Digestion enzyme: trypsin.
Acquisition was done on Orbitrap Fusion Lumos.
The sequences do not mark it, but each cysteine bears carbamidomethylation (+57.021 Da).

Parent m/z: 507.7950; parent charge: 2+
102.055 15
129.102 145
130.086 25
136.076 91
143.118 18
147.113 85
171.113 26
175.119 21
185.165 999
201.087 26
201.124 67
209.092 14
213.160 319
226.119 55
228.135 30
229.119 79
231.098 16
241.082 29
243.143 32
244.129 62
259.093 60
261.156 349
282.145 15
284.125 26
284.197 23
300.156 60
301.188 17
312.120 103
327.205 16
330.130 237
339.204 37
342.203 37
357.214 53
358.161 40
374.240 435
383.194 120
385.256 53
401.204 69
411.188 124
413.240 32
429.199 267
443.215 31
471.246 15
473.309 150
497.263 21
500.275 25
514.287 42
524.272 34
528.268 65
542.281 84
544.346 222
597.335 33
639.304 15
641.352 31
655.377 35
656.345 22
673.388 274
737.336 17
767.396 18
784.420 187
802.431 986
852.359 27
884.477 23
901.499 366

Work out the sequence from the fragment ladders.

Precursor: m/z 507.7950; charge: 2+; neutral mass: 1013.575 Da.

Beginning at water plus a proton (19.018), read the y ions from the C-terminus:
y1 147.113: +128.095 = K
y2 261.156: +114.043 = N
y3 374.240: +113.084 = L/I
y4 473.309: +99.069 = V
y5 544.346: +71.037 = A
y6 673.388: +129.042 = E
y7 802.431: +129.043 = E
y8 901.499: +99.068 = V
The gap from the last y ion to the whole peptide (MH+) is 113.08, which corresponds to L/I

b ladder (N-terminus first), start = proton (1.007):
b2 213.160: +212.153 = tentatively L/I + V, order unknown
b3 342.203: +129.043 = E
b4 471.246: +129.043 = E
b5 542.281: +71.035 = A
b6 641.352: +99.071 = V
The gap from the last b ion to the whole peptide (MH+, less water) is 355.22, which corresponds to unidentified residues

The match is the peptide IVEEAVLNK. Its calculated mass is 1013.576 Da. Telling L from I takes more than these masses.

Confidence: 99%
Ions assigned:
ion	m/z
a2	185.165
y7	802.431
y3	374.240
y8	901.499
y2	261.156
b2	213.160
y6	673.388
int VEEA	429.199
int EEA	330.130
y5	544.346
y7-H2O	784.420
y4	473.309
y1-H2O	129.102
int EEA-H2O	312.120
y1	147.113
b5	542.281
int VE	229.119
int VE-CO	201.124
y2-NH3	244.129
int EAV	300.156
int EE	259.093
y3-NH3	357.214
a5	514.287
int VEE	358.161
b3	342.203
y6-H2O	655.377
b5-H2O	524.272
y2-H2O	243.143
int EAVL	413.240
b6	641.352
int LN	228.135
int EE-H2O	241.082
int EA	201.087
int AV	171.113
y1-NH3	130.086
y8-NH3	884.477
int AVL	284.197
int AV-CO	143.118
int VLN	327.205
int EE-CO	231.098
b4	471.246
int EAV-H2O	282.145
immonium E	102.055